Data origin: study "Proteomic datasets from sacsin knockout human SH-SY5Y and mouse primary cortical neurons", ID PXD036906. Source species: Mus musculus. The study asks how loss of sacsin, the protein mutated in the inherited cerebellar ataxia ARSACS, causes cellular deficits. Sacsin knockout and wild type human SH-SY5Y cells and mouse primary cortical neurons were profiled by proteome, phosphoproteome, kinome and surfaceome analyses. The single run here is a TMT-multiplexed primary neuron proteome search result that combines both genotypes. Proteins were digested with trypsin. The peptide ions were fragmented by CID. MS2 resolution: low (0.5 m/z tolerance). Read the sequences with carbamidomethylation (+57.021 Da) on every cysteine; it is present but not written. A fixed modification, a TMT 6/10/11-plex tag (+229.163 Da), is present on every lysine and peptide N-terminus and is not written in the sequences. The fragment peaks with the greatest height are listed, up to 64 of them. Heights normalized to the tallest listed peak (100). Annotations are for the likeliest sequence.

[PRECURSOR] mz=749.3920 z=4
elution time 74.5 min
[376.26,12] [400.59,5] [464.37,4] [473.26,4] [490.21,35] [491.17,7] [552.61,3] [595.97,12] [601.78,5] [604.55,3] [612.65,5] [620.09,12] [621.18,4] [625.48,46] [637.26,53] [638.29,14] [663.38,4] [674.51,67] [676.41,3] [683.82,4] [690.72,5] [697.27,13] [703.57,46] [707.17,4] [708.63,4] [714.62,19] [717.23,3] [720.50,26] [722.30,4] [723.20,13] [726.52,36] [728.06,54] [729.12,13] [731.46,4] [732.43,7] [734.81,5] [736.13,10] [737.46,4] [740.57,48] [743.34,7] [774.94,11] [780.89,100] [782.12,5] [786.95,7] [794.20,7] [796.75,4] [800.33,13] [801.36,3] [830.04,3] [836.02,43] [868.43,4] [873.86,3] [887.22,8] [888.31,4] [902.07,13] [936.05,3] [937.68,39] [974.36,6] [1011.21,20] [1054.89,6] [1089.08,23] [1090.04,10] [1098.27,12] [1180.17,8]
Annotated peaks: {"y1": 376.26, "y2": 490.21, "y3": 637.26, "y4": 800.33, "y5": 887.22, "y6": 974.36, "b8^2": 663.38, "b9^2": 743.34, "b12^2": 902.07, "b13^2": 937.68, "b14^2": 1011.21, "y2-NH3": 473.26, "b16-H2O^2": 1089.08, "b16^2 or y17^2": 1098.27, "y2 isotope": 491.17, "y3 isotope": 638.29, "y4 isotope": 801.36, "y5 isotope": 888.31}
First choice: KPDQPSLTCTSEAFSSYFNK (99%)
Modified residues: only the fixed ones
Error: -0.8 ppm
Explained intensity: 28%
Cleavages seen: 10 of 19
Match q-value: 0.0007
Species: Mus musculus
Order not shown by the fragments: K1-T8, T10-E12